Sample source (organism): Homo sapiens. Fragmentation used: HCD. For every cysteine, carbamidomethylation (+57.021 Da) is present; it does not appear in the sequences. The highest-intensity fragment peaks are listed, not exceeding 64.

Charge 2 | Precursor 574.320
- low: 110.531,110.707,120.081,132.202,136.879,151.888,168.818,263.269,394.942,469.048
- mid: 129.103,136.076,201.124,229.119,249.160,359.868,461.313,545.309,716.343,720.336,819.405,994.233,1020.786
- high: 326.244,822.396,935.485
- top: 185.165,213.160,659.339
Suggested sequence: VLIYNGQLDI - 60% / LVLYPSAQEK - 15%
Measured neutral mass: 1146.625 Da
Labelled peaks, taking the likeliest candidate: immonium Y at 136.076, a2 at 185.165, b2 at 213.160, y2-H2O at 229.119, b3 at 326.244, y6 at 659.339, y7 at 822.396, y8 at 935.485